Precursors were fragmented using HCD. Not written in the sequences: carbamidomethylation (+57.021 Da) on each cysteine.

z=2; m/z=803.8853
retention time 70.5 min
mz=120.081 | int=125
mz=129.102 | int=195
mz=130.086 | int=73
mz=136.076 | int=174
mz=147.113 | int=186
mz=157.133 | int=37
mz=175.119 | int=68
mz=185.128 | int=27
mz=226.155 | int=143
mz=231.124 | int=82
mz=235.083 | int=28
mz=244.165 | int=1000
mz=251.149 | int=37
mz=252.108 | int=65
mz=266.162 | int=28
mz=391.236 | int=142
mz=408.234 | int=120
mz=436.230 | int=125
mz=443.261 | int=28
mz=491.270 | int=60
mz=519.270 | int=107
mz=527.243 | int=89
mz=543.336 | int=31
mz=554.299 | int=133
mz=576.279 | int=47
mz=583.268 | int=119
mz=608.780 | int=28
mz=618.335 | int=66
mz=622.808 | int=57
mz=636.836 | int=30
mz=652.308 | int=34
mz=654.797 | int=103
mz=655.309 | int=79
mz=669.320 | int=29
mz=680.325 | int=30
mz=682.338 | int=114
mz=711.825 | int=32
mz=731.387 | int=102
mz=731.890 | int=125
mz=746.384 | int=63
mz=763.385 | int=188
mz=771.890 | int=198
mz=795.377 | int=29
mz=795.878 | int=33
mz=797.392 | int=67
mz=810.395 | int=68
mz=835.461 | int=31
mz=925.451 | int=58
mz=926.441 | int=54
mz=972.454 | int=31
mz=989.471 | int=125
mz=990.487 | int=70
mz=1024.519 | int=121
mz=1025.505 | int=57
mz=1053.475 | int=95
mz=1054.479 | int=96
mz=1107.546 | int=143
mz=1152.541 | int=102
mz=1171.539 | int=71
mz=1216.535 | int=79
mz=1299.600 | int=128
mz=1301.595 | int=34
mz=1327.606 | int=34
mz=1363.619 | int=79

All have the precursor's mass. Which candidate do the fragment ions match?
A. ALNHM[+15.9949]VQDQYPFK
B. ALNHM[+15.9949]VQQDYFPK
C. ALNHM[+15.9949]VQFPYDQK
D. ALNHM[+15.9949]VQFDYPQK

Best fit: B

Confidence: near certain
Peak annotations:
- imm(F), 120.08
- y(1)-H2O, 129.10
- y(1)-NH3, 130.09
- imm(Y), 136.08
- y(1), 147.11
- a(2), 157.13
- b(2), 185.13
- y(2)-H2O, 226.16
- y(2), 244.17
- internal-NH, 252.11
- y(3), 391.24
- a(4), 408.23
- b(4), 436.23
- b(5)-CH4SO, 519.27
- b(9)(2+), 527.24
- y(4), 554.30
- b(5), 583.27
- b(10)(2+), 608.78
- b(6)-CH4SO, 618.34
- y(10)-CH4SO(2+), 622.81
- y(5)-NH3, 652.31
- y(10)(2+), 654.80
- y(5), 669.32
- b(6), 682.34
- y(11)(2+), 711.83
- precursor-CH4SO(2+), 771.89
- precursor-NH3(2+), 795.38
- precursor-NH3(2+) M+1, 795.88
- y(6), 797.39
- b(7), 810.40
- y(7), 925.45
- y(8), 1024.52
- b(9), 1053.48
- b(9) M+1, 1054.48
- y(9)-CH4SO, 1107.55
- b(10)-CH4SO, 1152.54
- y(9), 1171.54
- b(10), 1216.54
- b(11), 1363.62